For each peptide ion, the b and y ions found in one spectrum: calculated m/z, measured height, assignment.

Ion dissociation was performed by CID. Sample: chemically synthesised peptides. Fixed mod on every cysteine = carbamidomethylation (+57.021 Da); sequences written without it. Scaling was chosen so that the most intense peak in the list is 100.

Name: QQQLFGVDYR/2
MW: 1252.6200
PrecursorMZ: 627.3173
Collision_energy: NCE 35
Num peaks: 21
175.119 1 y1
257.124 3 b2
305.153 1 y5(2+)
338.182 35 y2
385.183 1 b3
435.229 1 y7(2+)
453.209 56 y3
498.267 5 b4
499.259 6 y8(2+)
552.278 6 y4
563.288 1 y9(2+)
609.299 100 y5
645.336 4 b5
702.357 1 b6
756.367 57 y6
801.425 6 b7
869.452 14 y7
916.452 11 b8
997.510 11 y8
1079.516 1 b9
1125.569 1 y9

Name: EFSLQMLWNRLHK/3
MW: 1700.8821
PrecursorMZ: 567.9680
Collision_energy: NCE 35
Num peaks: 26
199.132 1 y3(2+)
277.118 2 b2
277.182 2 y4(2+)
284.172 1 y2
334.204 3 y5(2+)
364.150 1 b3
397.256 1 y3
427.243 27 y6(2+)
477.234 13 b4
483.785 26 y7(2+)
549.305 96 y8(2+)
553.357 8 y4
605.293 10 b5
613.335 100 y9(2+)
653.324 1 b10(2+)
667.400 1 y5
669.877 22 y10(2+)
713.393 58 y11(2+)
736.333 1 b6
778.396 4 b12(2+)
786.927 3 y12(2+)
849.417 1 b7
853.479 1 y6
966.563 1 y7
1035.497 1 b8
1097.604 1 y8

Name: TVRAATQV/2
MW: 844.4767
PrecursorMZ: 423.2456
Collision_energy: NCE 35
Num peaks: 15
201.123 13 b2
246.145 10 y2
250.153 1 b5(2+)
300.677 4 b6(2+)
323.188 1 y6(2+)
347.193 58 y3
357.224 11 b3
364.706 100 b7(2+)
428.262 1 b4
489.267 7 y5
499.299 32 b5
600.346 27 b6
645.368 27 y6
728.405 58 b7
744.436 1 y7